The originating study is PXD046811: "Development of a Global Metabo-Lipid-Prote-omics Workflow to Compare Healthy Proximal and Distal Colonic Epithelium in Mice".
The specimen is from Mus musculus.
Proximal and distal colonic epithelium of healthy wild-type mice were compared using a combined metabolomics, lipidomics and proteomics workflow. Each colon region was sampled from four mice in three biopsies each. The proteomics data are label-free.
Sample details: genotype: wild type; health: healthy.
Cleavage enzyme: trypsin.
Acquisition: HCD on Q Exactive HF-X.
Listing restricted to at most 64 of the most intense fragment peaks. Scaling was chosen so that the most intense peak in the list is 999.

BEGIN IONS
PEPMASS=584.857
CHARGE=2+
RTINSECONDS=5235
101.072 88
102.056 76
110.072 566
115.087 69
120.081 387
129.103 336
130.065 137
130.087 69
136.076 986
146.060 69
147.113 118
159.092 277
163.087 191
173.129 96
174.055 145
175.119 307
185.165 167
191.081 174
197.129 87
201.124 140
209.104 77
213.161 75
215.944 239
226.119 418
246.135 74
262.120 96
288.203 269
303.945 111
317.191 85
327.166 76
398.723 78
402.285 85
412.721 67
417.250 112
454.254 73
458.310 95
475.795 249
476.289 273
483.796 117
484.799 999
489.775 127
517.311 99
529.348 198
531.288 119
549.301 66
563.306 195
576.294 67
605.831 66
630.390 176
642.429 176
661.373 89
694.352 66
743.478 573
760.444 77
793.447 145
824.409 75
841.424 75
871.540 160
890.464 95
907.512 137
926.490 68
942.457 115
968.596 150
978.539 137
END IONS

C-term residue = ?
R, arginine.

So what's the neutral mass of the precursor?
Take the m/z, subtract 1.00728, multiply what remains by 2, and you get 1167.699 Da.

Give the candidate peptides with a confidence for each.
LSPQTLAAIVR (99%)

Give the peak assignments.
[(175.119, "y1"), (458.310, "y4"), (529.348, "y5"), (642.429, "y6"), (743.478, "y7"), (871.540, "y8"), (968.596, "y9"), (484.799, "y9^2"), (201.124, "b2"), (475.795, "y9-H2O^2"), (476.289, "y9-NH3^2"), (173.129, "a2"), (327.166, "internal PQT"), (101.072, "Imm-Q")]